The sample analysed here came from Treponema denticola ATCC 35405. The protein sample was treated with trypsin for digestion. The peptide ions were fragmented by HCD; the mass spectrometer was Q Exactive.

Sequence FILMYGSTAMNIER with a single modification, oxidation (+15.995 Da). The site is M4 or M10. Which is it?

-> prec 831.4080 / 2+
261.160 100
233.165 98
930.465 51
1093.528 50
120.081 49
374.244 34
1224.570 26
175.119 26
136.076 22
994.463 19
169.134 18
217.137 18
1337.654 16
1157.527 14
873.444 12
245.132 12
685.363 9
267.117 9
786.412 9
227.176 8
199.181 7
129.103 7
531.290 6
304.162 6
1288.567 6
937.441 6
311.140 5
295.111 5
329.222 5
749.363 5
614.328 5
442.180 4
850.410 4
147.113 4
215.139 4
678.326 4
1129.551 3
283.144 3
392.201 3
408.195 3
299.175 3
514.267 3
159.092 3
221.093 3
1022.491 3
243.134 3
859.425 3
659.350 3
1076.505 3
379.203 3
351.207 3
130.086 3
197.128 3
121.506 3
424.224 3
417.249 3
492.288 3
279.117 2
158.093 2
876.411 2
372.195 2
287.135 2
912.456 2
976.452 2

Modification at M10 explains y8 at 937.441, y9 at 994.463 and y10 at 1157.527; modification at M4 does not. The peptide is FILMYGSTAM(+15.99)NIER, with the modification on M10.

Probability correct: 0.99
Fragment matches: 120.081: F immonium; 136.076: Y immonium; 158.093: y1-NH3; 175.119: y1; 199.181: internal IL-CO; 215.139: internal IE-CO; 217.137: internal LM-CO; 221.093: internal YG; 227.176: internal IL; 233.165: a2; 243.134: internal IE; 245.132: internal LM; 261.160: b2; 267.117: internal MY-CO; 287.135: y2-NH3; 295.111: internal MY; 304.162: y2; 374.244: b3; 408.195: internal LMY; 417.249: y3; 514.267: y4-NH3; 531.290: y4; 614.328: y5-CH4SO; 678.326: y5; 685.363: y6-CH4SO; 749.363: y6; 786.412: y7-CH4SO; 850.410: y7; 873.444: y8-CH4SO; 930.465: y9-CH4SO; 937.441: y8; 976.452: y9-H2O; 994.463: y9; 1093.528: y10-CH4SO; 1157.527: y10; 1224.570: y11-CH4SO; 1288.567: y11; 1337.654: y12-CH4SO